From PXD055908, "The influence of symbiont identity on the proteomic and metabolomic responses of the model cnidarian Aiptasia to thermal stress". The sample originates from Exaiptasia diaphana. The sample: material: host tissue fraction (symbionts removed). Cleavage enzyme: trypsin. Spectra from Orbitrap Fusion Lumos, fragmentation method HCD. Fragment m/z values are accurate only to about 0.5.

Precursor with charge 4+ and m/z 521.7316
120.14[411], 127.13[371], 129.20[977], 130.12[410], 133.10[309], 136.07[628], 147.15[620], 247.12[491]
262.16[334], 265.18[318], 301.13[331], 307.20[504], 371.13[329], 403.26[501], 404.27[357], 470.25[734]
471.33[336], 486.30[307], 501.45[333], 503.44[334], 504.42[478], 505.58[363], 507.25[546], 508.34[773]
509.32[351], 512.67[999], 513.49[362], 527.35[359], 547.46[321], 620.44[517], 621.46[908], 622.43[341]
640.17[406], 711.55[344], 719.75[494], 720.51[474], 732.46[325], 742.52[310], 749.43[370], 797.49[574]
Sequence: KLDSTTC(+57.02)ANHEDEIYC(+57.02)K [confident]
PTMs: carbamidomethylation on C7 and carbamidomethylation on C16
Monoisotopic mass: 2082.8987 Da
Precursor error: -0.7 ppm
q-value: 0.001
Organism: Exaiptasia diaphana
Observed mass: 2082.897 Da
Stretches of unproven order: K1-T6, A8-N9, H10-I14
Identified fragments: 136.07 immonium Y, 147.15 y1, 307.20 y2, 470.25 y3, 547.46 y8^2+, 640.17 y10^2+, 719.75 y11^2+